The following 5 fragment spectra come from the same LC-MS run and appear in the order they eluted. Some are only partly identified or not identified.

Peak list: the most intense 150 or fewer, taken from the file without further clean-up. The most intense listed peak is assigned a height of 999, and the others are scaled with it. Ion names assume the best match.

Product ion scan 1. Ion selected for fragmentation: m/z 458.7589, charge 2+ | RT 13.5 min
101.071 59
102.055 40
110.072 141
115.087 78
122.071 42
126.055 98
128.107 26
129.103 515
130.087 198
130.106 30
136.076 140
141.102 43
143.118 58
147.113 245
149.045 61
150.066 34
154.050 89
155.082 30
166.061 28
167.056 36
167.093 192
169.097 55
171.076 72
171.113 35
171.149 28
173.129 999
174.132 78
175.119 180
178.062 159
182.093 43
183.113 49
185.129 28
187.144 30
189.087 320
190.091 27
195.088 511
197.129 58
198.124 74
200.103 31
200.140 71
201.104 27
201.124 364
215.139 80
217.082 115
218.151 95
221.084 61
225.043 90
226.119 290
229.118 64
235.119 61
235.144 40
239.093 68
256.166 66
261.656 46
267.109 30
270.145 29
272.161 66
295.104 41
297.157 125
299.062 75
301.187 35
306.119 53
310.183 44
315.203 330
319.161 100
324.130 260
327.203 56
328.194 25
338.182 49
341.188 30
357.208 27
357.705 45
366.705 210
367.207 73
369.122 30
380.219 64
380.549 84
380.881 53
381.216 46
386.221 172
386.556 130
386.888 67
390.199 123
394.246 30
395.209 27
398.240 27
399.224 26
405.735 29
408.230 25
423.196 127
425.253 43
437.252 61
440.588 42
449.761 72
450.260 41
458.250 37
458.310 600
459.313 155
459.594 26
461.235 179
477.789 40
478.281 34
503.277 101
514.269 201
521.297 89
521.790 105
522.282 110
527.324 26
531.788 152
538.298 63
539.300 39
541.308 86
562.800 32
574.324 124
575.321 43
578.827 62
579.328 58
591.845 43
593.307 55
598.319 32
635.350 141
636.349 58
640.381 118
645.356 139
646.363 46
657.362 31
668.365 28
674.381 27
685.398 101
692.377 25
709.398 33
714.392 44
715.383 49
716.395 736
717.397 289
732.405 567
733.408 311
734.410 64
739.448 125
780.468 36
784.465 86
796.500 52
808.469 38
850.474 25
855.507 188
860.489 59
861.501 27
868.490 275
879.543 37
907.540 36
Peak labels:
y1-H2O: 129.103
y1-NH3: 130.087
y1-H2O iso1: 130.106
y1: 147.113
a2: 173.129
a2 iso1: 174.132
b2-H2O: 183.113
int(AAG): 200.103
b2: 201.124
int(AAI): 256.166
b3: 272.161
y3: 319.161
int(AAIA): 327.203
y4: 390.199
y5: 461.235
b6: 527.324
y6: 574.324
y7: 645.356
y7 iso1: 646.363
y8: 716.395
y8 iso1: 717.397
Putative peptide: TVAAIAAGDK 99%
Modified residues: none
Elemental formula: C39H69N11O14
Calculated mass: 915.5025 Da
Error: +0.8 ppm
Share of listed intensity explained: 28%
Protein: Small ribosomal subunit protein bS20 (rpsT, O34239)
Likely co-fragmented peptide: GHEVVAVVRDPAK [z=3] - b2 195.088, y2 218.151, y3 315.203, b3 324.130, b4 423.196, b6 593.307, y6 685.398, b7 692.377, y7 784.465, y8 855.507

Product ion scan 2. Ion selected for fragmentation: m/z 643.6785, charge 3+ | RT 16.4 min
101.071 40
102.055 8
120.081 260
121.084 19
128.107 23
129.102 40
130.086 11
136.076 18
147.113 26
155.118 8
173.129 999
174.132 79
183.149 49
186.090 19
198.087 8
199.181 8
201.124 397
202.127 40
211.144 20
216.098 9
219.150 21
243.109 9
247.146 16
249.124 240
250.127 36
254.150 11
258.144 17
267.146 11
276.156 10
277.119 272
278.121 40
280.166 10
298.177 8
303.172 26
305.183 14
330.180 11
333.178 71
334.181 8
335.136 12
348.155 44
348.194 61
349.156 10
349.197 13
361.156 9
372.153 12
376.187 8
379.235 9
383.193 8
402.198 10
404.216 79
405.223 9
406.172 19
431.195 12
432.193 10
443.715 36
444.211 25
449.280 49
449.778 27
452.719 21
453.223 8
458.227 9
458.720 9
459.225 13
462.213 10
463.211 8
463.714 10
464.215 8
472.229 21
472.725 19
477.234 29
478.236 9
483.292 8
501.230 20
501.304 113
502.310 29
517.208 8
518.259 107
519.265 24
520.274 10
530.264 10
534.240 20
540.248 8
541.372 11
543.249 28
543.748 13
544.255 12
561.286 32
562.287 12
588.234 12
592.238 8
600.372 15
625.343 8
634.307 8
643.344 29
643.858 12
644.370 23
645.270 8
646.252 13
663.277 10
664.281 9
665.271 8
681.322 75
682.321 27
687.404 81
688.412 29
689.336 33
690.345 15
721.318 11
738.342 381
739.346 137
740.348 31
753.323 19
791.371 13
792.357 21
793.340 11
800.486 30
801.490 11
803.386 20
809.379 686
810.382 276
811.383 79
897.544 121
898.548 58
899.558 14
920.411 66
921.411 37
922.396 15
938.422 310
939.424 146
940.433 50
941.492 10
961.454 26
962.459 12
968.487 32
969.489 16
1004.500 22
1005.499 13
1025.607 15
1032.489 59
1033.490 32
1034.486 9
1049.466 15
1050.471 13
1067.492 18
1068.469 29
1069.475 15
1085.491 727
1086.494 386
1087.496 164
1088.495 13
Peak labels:
immonium Q: 101.071
y1-H2O: 129.102
y1-NH3: 130.086
y1: 147.113
y3: 305.183
b7(2+): 402.198
b8-H2O(2+): 443.715
y9(2+): 449.280
y9(2+) iso1: 449.778
b8(2+): 452.719
b8(2+) iso1: 453.223
b4: 462.213
b9-H2O(2+): 472.229
y5-H2O: 483.292
y5: 501.304
y5 iso1: 502.310
b5: 561.286
b5 iso1: 562.287
y6: 600.372
b6-CH4SO: 625.343
y7: 687.404
y7 iso1: 688.412
b6: 689.336
b6 iso1: 690.345
y8: 800.486
y8 iso1: 801.490
b7: 803.386
y9: 897.544
y9 iso1: 898.548
y9 iso2: 899.558
b9: 961.454
b9 iso1: 962.459
b10-CH4SO: 968.487
b10-CH4SO iso1: 969.489
a10: 1004.500
a10 iso1: 1005.499
y11: 1025.607
b10: 1032.489
b10 iso1: 1033.490
b10 iso2: 1034.486
Putative peptide: RGM[Oxidation]TVQNTGAPISVPVGTK 90%
Modified residues: oxidation on M3
Elemental formula: C81H141N25O27S
Calculated mass: 1928.0149 Da
Error: -0.7 ppm
Share of listed intensity explained: 14%
Protein: ATP synthase subunit beta (atpD, Q9KNH5)
Likely co-fragmented peptide: TVFEAGYNAGEK [z=2] - b2 201.124, y2 276.156, y3 333.178, b3 348.194, y4 404.216, b4 477.234, y5 518.259, y6 681.322, y7 738.342, y8 809.379, y9 938.422, y10 1085.491

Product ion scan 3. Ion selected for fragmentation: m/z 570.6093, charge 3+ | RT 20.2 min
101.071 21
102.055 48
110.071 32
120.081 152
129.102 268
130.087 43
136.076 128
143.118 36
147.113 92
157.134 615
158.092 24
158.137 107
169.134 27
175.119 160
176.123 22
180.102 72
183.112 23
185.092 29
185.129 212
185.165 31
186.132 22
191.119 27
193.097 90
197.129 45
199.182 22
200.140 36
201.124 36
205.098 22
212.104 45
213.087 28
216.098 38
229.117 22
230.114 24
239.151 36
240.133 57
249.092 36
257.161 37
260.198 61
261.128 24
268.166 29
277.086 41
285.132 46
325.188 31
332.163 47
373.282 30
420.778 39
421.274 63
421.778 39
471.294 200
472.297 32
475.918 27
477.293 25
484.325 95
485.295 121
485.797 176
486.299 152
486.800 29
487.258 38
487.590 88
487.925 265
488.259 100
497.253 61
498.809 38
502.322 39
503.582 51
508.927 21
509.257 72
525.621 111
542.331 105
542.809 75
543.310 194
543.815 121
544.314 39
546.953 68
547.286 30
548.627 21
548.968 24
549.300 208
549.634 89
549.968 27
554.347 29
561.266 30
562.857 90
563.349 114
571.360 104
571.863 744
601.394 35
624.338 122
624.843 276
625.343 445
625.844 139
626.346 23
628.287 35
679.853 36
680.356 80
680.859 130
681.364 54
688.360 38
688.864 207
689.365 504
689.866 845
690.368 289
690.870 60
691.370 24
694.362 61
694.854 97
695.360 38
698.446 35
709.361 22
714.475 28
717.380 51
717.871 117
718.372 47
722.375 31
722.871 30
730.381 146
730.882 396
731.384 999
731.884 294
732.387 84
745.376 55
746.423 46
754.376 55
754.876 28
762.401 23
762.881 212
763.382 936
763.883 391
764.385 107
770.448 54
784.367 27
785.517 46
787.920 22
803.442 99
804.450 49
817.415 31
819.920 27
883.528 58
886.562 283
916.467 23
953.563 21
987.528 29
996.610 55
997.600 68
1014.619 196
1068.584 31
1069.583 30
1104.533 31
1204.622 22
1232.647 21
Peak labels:
immonium E: 102.055
immonium F: 120.081
y1-H2O: 129.102
y1-NH3: 130.087
immonium Y: 136.076
y1: 147.113
a2: 193.097
y2: 260.198
y4: 471.294
y4 iso1: 472.297
y15(3+): 497.253
y5: 542.331
y15(2+): 745.376
y7: 746.423
y8: 803.442
y8 iso1: 804.450
y11: 1104.533
Putative peptide: GYNTAVGDEGGFAPNLK 90%
Modified residues: none
Elemental formula: C75H112N20O26
Calculated mass: 1708.8057 Da
Error: +0.2 ppm
Share of listed intensity explained: 10%
Protein: Enolase (eno, Q9KPC5)

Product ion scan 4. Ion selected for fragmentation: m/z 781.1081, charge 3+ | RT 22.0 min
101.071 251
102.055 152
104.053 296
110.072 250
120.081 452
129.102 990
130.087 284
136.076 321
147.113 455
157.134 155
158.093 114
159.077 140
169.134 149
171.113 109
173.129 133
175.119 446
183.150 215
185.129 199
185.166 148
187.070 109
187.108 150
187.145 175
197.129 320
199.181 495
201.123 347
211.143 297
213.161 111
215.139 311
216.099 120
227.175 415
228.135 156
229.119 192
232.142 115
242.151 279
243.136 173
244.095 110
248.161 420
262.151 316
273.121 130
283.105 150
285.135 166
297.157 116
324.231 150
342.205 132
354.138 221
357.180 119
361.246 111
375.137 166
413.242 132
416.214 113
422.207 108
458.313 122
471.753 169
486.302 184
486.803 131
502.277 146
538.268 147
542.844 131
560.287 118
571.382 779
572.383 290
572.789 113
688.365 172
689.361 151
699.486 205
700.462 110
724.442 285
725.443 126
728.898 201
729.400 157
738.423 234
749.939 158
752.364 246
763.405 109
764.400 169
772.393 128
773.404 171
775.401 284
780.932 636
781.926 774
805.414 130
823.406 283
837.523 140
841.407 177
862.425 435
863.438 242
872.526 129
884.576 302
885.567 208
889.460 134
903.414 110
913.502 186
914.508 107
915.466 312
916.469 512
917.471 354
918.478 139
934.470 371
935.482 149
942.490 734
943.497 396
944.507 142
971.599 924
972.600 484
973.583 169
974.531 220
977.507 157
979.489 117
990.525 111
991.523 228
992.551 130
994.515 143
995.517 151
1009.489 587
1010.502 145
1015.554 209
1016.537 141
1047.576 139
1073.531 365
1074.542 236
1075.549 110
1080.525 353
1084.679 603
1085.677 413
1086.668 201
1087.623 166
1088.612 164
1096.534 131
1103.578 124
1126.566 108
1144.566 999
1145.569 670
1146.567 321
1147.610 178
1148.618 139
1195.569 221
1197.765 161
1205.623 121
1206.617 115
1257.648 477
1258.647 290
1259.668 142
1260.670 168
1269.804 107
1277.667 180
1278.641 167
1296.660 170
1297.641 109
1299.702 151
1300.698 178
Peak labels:
immonium Q: 101.071
immonium E: 102.055
immonium M: 104.053
y1-H2O: 129.102
y1-NH3: 130.087
y1: 147.113
b3-H2O(2+): 169.134
y2: 248.161
int(SGQ): 273.121
int(PLI): 324.231
int(LEN): 357.180
y3: 361.246
b9(2+): 471.753
y9(2+): 486.302
y9(2+) iso1: 486.803
y10(2+): 542.844
y5: 571.382
y5 iso1: 572.383
b11(2+): 572.789
y6: 699.486
y8: 884.576
b9: 942.490
b9 iso1: 943.497
b9 iso2: 944.507
y9: 971.599
y9 iso1: 972.600
b20(2+): 1047.576
b10: 1073.531
b10 iso1: 1074.542
b10 iso2: 1075.549
y10: 1084.679
y10 iso1: 1085.677
b11-H2O: 1126.566
b11: 1144.566
b11 iso1: 1145.569
b11 iso2: 1146.567
y11: 1197.765
b12: 1257.648
b12 iso1: 1258.647
Putative peptide: KLLENAASDMAIISGQKPLITK 90%
Modified residues: none
Elemental formula: C103H181N27O32S
Calculated mass: 2340.3087 Da
Error: -2.6 ppm
Share of listed intensity explained: 37%
Protein: Large ribosomal subunit protein uL5 (rplE, Q9KNZ6)

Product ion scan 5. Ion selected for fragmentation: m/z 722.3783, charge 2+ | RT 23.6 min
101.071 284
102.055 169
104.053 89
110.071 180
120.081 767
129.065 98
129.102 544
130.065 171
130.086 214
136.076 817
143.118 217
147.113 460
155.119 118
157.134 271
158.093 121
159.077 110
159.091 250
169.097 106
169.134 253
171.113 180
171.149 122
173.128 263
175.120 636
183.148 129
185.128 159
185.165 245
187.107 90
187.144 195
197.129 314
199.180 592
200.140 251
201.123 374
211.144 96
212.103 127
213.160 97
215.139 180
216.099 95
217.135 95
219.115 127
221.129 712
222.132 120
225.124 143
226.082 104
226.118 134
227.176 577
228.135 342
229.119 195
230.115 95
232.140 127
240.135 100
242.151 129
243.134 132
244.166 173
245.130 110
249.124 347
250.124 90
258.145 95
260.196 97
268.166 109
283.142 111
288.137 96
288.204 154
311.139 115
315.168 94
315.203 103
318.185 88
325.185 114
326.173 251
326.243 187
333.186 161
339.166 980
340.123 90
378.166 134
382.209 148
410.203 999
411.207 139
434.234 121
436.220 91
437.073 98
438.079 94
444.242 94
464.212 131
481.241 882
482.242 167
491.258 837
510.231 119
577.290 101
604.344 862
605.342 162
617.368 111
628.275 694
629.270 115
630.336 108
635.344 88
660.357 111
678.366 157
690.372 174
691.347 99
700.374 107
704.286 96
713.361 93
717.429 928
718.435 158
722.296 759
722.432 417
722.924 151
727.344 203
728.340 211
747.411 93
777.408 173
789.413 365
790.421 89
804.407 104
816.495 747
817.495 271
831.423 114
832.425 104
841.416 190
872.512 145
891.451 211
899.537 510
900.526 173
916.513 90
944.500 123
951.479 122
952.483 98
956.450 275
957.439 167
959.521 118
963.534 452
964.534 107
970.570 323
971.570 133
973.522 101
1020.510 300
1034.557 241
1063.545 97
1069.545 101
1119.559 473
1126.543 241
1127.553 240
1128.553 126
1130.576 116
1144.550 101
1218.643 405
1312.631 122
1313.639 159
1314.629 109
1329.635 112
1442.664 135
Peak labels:
immonium E: 102.055
a2: 157.134
y1-NH3: 158.093
immonium W: 159.091
y1: 175.120
b2: 185.128
precursor-H2O(2+): 713.361
y7: 831.423
y7 iso1: 832.425
y8: 944.500
y9: 1130.576
Putative peptide: AIEWLILDEADR 65%; or another sequence or form 35%

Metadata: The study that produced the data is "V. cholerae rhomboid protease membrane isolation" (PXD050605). Organism: Vibrio cholerae O1 biovar El Tor str. N16961. Conditions of this sample: strain: N16961; material: membrane fraction; fraction: gel band 10. Proteins were subjected to digestion with trypsin. Measured on Orbitrap Fusion Lumos.